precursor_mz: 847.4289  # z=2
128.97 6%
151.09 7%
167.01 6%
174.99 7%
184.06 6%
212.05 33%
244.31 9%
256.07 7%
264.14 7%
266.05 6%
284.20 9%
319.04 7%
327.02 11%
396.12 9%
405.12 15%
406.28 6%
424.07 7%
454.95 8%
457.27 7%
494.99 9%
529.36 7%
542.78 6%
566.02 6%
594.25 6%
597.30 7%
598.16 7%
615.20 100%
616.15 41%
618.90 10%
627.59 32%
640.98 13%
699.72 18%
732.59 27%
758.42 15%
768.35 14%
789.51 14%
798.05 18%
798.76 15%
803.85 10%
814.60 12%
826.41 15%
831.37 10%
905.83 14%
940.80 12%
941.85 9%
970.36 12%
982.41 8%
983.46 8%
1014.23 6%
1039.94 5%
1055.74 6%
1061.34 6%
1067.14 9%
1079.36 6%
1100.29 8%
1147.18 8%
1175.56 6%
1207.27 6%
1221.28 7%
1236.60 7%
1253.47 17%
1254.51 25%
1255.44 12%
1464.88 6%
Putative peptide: ASAPNPDAGQAVPLSNGK
How sure: 90%
Precursor mass error: +0.1 ppm
Share of listed intensity explained: 41%
Bonds covered: 6 of 17
Neutral mass: 1692.843 Da
Order taken from the database: A1-P4, P6-A8, Q10-V12, P13-L14, S15-K18
Fragment ions:
- 405.12: y4
- 615.20: y6
- 457.27: y9++
- 970.36: y10
- 1253.47: y13
- 627.59: y13++
- 327.02: b4
- 1079.36: b12
- 128.97: y1-H2O
- 597.30: y6-H2O
- 1236.60: y13-NH3
- 212.05: b3-H2O
- 424.07: b5-NH3
- 1061.34: b12-H2O
- 768.35: y16++ or y8-NH3
- 616.15: y6 iso1

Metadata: Species sampled: Xenopus laevis. Conditions of this sample: material: egg extract; extract: biotinylated H3.3 N-terminal tail peptide pull-down, streptavidin beads. The enzyme used for digestion was trypsin. Instrument and fragmentation method: Orbitrap Fusion, HCD. Fragment tolerance: 0.5 m/z.